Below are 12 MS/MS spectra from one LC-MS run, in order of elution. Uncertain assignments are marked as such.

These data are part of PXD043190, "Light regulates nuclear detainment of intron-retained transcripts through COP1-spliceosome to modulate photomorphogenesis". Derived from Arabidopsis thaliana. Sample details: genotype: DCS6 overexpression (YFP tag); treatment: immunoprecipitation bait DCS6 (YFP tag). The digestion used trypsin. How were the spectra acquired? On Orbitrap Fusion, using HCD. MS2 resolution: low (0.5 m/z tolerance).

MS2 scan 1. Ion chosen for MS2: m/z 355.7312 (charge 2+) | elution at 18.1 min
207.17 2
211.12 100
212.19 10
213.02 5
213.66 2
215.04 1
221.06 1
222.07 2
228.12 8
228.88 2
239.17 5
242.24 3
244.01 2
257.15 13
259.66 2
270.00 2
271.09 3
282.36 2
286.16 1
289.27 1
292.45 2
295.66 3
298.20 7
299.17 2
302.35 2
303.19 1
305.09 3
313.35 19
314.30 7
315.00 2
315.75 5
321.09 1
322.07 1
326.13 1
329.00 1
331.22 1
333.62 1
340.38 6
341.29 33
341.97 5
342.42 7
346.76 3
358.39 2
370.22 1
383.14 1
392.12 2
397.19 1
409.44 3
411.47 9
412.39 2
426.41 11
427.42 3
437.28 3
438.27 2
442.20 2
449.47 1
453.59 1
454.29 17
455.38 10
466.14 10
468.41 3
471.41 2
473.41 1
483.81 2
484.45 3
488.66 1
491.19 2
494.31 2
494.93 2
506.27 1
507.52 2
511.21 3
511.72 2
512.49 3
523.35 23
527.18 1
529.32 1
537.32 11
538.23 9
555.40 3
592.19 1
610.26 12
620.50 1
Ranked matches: not identified
Observed mass: 709.448 Da

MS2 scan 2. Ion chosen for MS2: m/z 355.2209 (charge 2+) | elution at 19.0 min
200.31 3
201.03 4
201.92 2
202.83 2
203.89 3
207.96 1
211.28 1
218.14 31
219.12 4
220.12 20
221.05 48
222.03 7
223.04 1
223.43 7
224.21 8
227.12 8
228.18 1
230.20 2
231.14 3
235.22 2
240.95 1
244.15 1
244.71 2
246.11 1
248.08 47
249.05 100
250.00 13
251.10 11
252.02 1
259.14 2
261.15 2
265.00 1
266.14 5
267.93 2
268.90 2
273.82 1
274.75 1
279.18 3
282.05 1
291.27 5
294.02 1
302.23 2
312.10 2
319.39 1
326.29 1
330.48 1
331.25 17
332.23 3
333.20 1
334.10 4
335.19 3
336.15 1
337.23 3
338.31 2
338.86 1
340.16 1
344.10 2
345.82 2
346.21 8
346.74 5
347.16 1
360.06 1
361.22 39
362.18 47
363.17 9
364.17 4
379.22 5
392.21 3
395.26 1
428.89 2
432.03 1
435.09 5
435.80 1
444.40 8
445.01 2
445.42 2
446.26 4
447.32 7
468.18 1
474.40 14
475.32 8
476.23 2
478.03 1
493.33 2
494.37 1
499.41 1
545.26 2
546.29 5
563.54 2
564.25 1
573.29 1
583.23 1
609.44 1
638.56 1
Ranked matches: unidentified
Observed mass: 708.427 Da

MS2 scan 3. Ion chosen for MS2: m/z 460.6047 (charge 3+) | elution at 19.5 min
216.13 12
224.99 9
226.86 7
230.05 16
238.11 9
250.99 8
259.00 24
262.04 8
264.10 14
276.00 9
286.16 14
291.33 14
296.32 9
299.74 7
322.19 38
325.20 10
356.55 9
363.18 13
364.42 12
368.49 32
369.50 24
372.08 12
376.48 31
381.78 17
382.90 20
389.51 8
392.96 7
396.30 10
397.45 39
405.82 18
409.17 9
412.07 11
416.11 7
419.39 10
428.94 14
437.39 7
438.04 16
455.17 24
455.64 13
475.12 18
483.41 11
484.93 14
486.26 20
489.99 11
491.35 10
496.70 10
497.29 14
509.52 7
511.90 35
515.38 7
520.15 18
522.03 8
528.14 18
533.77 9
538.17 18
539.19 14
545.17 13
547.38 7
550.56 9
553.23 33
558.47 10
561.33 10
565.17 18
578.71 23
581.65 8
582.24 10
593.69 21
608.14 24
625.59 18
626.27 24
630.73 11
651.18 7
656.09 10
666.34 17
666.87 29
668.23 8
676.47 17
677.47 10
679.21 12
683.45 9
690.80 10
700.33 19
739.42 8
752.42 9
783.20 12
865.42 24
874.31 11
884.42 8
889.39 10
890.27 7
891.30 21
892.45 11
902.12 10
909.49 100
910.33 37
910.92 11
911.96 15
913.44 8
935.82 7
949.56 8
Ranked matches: not identified
Observed mass: 1378.792 Da

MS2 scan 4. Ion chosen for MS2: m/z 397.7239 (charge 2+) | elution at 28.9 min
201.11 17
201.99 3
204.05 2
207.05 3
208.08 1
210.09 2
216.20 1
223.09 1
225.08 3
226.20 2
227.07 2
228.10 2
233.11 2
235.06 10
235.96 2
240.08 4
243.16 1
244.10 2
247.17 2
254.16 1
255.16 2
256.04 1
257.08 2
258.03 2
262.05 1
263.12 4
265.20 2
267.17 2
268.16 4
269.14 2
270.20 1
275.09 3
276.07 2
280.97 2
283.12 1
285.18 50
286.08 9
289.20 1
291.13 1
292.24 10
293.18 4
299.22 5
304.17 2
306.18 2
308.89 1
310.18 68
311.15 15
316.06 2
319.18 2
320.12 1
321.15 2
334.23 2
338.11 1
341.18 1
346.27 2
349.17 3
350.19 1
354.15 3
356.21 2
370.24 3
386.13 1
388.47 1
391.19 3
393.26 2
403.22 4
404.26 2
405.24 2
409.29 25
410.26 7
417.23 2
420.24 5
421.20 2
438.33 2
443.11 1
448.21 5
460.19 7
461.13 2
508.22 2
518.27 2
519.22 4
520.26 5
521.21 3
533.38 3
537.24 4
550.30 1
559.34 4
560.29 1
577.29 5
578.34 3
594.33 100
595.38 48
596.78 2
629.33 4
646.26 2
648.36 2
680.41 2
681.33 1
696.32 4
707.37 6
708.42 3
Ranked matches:
1. SLAGGVYK (0.75)
Observed mass: 793.433 Da
Ions assigned:
201.11 b2
292.24 y2-H2O
310.18 y2
391.19 y3-H2O
409.29 y3
410.26 y3 iso1
577.29 y6-NH3
594.33 y6
595.38 y6 iso1
648.36 b7
707.37 y7
708.42 y7 iso1

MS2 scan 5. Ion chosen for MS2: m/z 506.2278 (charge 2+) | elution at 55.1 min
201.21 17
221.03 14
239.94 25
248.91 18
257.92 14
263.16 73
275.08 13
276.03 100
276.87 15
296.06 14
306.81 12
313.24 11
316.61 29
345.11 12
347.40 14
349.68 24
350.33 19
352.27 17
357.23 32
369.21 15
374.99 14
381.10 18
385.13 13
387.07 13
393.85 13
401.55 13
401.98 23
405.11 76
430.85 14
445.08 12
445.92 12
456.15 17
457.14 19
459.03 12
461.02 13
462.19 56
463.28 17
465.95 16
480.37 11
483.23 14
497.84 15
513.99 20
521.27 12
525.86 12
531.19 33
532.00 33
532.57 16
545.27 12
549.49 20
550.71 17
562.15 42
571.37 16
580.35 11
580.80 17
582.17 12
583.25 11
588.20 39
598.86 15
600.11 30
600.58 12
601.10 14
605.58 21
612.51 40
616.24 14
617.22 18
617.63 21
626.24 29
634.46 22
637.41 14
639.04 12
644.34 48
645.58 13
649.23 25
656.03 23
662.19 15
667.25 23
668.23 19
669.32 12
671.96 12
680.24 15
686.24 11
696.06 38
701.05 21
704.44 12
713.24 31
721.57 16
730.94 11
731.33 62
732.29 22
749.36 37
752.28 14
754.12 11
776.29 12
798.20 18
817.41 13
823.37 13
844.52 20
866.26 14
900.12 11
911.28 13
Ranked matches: no peptide assigned
Observed mass: 1010.441 Da

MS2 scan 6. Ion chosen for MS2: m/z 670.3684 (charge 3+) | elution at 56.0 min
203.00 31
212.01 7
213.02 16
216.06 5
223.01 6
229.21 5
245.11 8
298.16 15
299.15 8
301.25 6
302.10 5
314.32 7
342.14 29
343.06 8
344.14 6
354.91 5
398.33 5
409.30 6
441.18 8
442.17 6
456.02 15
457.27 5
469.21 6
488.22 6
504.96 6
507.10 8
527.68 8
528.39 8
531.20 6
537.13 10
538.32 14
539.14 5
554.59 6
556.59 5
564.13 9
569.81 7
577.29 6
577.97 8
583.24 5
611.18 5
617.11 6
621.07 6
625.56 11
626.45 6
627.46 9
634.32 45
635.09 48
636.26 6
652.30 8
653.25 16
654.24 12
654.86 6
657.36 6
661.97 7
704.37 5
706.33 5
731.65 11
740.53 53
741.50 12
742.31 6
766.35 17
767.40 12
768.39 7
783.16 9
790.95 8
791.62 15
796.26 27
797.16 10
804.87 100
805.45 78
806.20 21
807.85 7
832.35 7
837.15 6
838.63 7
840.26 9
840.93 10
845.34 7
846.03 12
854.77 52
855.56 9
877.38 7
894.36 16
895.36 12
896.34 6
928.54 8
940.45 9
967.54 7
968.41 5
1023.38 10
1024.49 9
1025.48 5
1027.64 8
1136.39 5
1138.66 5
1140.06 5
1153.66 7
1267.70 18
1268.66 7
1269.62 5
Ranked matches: no reliable match
Observed mass: 2008.083 Da

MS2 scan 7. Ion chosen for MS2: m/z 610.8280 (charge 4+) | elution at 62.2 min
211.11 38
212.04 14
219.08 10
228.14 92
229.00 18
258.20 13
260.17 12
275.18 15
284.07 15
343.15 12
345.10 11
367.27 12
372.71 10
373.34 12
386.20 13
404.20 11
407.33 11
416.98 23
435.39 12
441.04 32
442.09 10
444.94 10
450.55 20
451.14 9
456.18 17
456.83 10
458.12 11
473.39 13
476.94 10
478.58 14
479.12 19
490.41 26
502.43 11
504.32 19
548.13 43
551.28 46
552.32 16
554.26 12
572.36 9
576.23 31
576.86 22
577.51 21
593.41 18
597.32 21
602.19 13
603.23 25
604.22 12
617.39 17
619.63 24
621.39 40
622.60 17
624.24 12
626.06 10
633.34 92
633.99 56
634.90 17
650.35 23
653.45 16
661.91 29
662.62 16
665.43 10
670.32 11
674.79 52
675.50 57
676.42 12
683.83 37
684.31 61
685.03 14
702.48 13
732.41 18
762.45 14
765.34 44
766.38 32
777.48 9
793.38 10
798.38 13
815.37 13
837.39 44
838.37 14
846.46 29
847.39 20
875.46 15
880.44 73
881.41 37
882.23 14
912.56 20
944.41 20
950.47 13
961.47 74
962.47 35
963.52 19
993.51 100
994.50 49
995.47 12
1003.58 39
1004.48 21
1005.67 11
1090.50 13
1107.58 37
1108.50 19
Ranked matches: unidentified
Observed mass: 2439.283 Da

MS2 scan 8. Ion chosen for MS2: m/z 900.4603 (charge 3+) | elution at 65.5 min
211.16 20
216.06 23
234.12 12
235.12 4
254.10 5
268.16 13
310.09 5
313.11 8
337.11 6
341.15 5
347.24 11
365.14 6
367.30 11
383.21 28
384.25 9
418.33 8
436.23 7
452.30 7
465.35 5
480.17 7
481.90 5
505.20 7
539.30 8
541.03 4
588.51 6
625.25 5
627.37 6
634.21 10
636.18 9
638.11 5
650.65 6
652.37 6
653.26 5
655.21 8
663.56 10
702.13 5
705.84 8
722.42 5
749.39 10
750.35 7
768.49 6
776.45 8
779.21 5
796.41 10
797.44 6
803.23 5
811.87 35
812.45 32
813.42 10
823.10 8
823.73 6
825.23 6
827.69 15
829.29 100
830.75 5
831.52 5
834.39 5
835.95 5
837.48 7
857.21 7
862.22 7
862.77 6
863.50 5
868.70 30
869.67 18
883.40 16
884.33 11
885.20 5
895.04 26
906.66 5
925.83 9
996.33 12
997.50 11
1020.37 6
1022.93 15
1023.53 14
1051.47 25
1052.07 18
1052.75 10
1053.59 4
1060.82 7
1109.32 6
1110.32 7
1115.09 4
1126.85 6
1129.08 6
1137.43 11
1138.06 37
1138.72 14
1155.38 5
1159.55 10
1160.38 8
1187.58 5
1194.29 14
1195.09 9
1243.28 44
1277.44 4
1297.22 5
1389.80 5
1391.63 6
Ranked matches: unidentified
Observed mass: 2698.359 Da

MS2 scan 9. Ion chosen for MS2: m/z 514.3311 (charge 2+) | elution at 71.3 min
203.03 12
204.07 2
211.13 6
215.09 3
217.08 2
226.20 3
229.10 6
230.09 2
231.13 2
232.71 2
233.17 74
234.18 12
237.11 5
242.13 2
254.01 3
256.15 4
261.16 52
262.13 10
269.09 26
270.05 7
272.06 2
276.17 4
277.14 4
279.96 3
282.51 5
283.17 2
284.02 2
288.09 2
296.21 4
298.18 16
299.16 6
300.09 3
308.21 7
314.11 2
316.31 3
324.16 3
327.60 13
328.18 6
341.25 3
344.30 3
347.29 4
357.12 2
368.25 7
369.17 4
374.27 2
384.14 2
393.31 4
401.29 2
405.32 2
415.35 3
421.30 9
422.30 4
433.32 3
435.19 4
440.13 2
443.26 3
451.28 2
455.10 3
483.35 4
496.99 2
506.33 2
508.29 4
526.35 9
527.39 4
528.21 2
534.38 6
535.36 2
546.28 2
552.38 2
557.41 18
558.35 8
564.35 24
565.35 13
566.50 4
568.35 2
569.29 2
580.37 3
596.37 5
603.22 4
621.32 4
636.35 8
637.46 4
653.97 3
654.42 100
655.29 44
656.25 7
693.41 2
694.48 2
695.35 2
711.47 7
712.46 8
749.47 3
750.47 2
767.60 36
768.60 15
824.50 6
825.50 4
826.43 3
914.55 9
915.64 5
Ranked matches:
1. IFLPPLLSK (0.95)
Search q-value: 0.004 | Observed mass: 1026.648 Da
Ions assigned:
233.17 a2
234.18 y2
261.16 b2
327.60 y6++
347.29 y3
374.27 b3
557.41 y5
558.35 y5 iso1
568.35 b5
654.42 y6
655.29 y6 iso1
749.47 y7-H2O
767.60 y7
768.60 y7 iso1
914.55 y8
915.64 y8 iso1

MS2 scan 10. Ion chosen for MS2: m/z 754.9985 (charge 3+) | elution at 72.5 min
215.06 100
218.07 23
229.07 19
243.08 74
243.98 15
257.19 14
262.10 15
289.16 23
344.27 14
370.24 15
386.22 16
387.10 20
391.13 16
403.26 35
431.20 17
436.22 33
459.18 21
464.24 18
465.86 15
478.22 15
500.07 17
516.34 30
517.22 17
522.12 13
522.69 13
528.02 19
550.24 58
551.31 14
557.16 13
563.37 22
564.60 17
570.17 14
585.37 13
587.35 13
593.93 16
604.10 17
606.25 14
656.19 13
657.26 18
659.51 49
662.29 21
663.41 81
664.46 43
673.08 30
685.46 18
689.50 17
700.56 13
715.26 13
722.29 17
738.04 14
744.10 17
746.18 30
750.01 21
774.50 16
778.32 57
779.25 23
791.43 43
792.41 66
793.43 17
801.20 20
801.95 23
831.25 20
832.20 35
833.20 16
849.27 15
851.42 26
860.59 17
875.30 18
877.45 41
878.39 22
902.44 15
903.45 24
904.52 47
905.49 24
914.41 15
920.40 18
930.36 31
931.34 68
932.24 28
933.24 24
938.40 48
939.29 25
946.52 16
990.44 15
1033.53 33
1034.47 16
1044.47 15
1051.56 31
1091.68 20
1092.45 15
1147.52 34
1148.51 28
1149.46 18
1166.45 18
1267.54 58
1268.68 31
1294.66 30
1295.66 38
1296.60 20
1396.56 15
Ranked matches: unknown
Observed mass: 2261.974 Da

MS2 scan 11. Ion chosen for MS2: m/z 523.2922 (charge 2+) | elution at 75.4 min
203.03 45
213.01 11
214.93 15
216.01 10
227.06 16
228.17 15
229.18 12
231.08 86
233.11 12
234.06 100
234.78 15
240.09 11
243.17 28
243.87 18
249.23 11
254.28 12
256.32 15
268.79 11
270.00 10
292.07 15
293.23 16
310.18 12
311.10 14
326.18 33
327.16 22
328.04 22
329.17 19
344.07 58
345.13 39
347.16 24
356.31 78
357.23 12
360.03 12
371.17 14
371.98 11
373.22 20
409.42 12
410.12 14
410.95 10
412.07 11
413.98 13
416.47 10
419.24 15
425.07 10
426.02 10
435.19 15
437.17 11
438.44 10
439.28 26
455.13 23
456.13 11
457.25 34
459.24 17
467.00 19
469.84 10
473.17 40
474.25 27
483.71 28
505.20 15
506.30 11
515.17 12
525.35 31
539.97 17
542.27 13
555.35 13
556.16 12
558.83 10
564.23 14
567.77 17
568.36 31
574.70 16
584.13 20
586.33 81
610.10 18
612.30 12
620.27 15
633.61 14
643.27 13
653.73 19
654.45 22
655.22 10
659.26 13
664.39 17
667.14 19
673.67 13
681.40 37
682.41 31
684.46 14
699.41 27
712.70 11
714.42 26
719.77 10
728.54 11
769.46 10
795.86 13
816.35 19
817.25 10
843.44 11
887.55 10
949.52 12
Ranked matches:
1. DLVEEILSK (0.55)
Observed mass: 1044.570 Da
Ions assigned:
231.08 y4++
234.06 y2
310.18 b3-H2O
328.04 b3
347.16 y3
457.25 b4
586.33 b5
681.40 b6-H2O
699.41 b6

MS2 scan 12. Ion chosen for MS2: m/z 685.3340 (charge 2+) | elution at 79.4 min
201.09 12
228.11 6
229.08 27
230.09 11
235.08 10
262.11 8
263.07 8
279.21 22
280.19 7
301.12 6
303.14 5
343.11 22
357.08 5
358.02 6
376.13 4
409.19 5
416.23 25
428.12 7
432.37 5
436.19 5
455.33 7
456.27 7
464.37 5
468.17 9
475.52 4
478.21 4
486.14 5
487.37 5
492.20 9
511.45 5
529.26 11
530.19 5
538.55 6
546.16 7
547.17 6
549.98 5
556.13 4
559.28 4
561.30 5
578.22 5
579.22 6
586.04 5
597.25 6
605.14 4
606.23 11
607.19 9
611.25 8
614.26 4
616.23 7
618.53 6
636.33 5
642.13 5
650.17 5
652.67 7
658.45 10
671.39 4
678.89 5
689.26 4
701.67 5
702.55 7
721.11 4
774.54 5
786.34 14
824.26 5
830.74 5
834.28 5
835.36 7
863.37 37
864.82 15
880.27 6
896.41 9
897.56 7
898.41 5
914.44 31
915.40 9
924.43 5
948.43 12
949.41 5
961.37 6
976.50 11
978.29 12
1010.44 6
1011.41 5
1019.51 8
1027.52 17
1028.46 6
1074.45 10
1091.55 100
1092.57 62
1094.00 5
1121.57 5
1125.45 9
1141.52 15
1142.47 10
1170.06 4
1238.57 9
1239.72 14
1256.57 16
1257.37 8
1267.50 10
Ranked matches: unassigned
Observed mass: 1368.653 Da